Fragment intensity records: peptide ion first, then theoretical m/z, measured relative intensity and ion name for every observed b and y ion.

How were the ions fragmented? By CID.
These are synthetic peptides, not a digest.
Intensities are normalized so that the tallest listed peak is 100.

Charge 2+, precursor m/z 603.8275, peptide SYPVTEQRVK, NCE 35
251.103 2 b2
348.155 1 b3
380.719 1 y6²⁺
478.780 100 y8²⁺
481.241 3 b8²⁺
530.341 5 y4
560.311 2 y9²⁺
659.383 3 y5
760.431 8 y6
859.500 2 y7
956.552 8 y8
1060.542 2 b9

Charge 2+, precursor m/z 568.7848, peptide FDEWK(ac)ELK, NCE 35
260.197 13 y2
263.103 37 b2
374.669 1 b5²⁺
389.239 25 y3
392.145 24 b3
437.737 5 y6²⁺
439.190 1 b6²⁺
495.251 2 y7²⁺
495.732 1 b7²⁺
559.345 100 y4
578.225 6 b4
745.424 59 y5
748.330 13 b5
874.467 72 y6
877.373 12 b6
989.494 17 y7
990.457 28 b7

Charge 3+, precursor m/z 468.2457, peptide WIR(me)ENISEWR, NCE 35
175.119 1 y1
289.140 12 y4²⁺
300.171 6 b2
345.682 6 y5²⁺
357.190 8 b5²⁺
361.198 30 y2
402.704 1 y6²⁺
413.732 41 b6²⁺
457.248 58 b7²⁺
490.241 28 y3
521.769 6 b8²⁺
552.283 36 y8²⁺
577.273 100 y4
599.330 3 b4
608.825 46 y9²⁺
614.809 1 b9²⁺
690.357 5 y5
713.373 12 b5
826.457 5 b6

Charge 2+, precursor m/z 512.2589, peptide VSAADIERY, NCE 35
182.081 9 y1
187.108 23 b2
258.145 14 b3
329.182 23 b4
338.182 20 y2
419.209 22 y7²⁺
421.722 49 b8²⁺
444.209 22 b5
462.725 9 y8²⁺
467.225 59 y3
557.293 18 b6
580.309 45 y4
686.336 8 b7
695.336 93 y5
766.373 60 y6
837.410 100 y7
842.437 24 b8
924.442 28 y8

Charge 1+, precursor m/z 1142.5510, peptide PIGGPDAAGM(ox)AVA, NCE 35
537.267 15 b6
606.292 3 y7
608.304 7 b7
679.341 16 b8
736.362 5 b9
818.371 10 y9
875.393 9 y10
883.398 10 b10
932.414 22 y11
954.435 27 b11
1045.498 2 y12
1053.503 100 b12

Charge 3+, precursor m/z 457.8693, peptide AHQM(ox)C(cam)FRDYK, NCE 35
147.113 2 y1
209.103 10 b2
310.176 57 y2
322.618 1 b5²⁺
337.162 2 b3
396.152 2 b6²⁺
425.203 3 y3
444.705 2 y6²⁺
518.223 3 y7²⁺
531.716 100 b8²⁺
582.252 14 y8²⁺
613.247 5 b9²⁺

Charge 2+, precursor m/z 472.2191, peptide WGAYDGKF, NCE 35
166.086 100 y1
233.618 1 y4²⁺
244.108 28 b2
294.181 10 y2
315.145 37 b3
351.203 69 y3
379.179 2 y7²⁺
389.680 30 b7²⁺
466.230 28 y4
478.208 4 b4
593.235 24 b5
629.293 56 y5
650.257 9 b6
700.330 39 y6
757.352 38 y7
778.352 43 b7

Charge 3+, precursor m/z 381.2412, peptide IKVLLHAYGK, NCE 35
204.134 1 y2
242.186 7 b2
288.150 5 y5²⁺
341.255 2 b3
344.692 5 y6²⁺
352.745 7 b6²⁺
367.198 2 y3
401.235 5 y7²⁺
438.235 10 y4
450.769 100 y8²⁺
498.305 3 b9²⁺
514.816 41 y9²⁺
567.423 1 b5
575.294 5 y5
688.378 7 y6

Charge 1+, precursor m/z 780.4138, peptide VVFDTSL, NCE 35
320.182 5 y3
346.213 14 b3
435.209 11 y4
461.239 25 b4
562.287 100 b5
582.277 68 y5
649.319 96 b6
681.345 3 y6